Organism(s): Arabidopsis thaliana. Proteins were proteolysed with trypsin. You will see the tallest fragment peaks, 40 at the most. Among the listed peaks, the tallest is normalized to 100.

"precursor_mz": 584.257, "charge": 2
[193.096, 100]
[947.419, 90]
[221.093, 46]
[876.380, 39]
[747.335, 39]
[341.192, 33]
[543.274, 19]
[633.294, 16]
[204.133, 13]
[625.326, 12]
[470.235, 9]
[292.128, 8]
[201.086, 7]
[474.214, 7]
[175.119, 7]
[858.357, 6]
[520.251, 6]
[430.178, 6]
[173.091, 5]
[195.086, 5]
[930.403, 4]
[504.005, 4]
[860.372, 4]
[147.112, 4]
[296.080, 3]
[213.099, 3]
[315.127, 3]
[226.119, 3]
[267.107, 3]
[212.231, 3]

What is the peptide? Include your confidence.
GYAENYEHGK (prob. 99%)

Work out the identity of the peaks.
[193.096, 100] a2
[947.419, 90] y8
[221.093, 46] b2
[876.380, 39] y7
[747.335, 39] y6
[341.192, 33] y3
[543.274, 19] unassigned
[633.294, 16] y5
[204.133, 13] y2
[625.326, 12] unassigned
[470.235, 9] y4
[292.128, 8] b3
[201.086, 7] int(AE)
[474.214, 7] y8(2+)
[175.119, 7] unassigned
[858.357, 6] unassigned
[520.251, 6] unassigned
[430.178, 6] y7-17(2+)
[173.091, 5] int(AE-28)
[195.086, 5] int(HG)
[930.403, 4] unassigned
[504.005, 4] unassigned
[860.372, 4] unassigned
[147.112, 4] y1
[296.080, 3] unassigned
[213.099, 3] unassigned
[315.127, 3] int(AEN)
[226.119, 3] unassigned
[267.107, 3] int(EH)
[212.231, 3] unassigned